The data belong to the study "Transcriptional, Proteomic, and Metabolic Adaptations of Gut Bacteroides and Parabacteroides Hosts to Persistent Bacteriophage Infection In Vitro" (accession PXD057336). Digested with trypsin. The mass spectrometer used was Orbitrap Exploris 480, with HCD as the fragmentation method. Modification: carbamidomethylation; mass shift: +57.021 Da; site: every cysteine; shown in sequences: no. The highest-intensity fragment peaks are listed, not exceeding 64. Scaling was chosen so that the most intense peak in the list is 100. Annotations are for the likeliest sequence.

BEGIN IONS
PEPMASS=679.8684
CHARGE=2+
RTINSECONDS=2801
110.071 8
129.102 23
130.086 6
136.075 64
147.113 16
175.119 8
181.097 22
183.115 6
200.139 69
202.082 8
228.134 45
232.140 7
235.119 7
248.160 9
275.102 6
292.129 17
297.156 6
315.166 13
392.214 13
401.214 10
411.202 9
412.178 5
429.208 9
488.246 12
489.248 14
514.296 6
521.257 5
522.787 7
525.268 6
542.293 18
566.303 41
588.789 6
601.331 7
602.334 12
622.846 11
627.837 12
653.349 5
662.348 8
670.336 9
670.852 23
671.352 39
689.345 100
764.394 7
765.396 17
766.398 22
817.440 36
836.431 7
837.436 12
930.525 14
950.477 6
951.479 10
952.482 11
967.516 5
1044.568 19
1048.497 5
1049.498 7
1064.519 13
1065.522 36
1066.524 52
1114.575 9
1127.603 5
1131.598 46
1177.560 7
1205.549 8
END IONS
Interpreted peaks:
mz,ion
147.113,y1
248.160,y2
392.214,y4
521.257,y5
689.345,y7
817.440,y8
930.525,y9
1044.568,y10
522.787,y10 2+
1131.598,y11
566.303,y11 2+
622.846,y12 2+
228.134,b2
315.166,b3
429.208,b4
542.293,b5
967.516,b9
129.102,y1-H2O
130.086,y1-NH3
1114.575,y11-NH3
297.156,b3-H2O
411.202,b4-H2O
412.178,b4-NH3
525.268,b5-NH3
200.139,a2
401.214,a4
514.296,a5
671.352,precursor-NH3 2+
202.082,int SN
Putative peptide: NLSNLKPAEGSTK (confident)
Chemical formula: C57H99N17O21
Share of listed intensity explained: 56%
Cleavages seen: 10 of 12
Measured neutral mass: 1357.722 Da
Order not shown by the fragments: P7-A8, G10-S11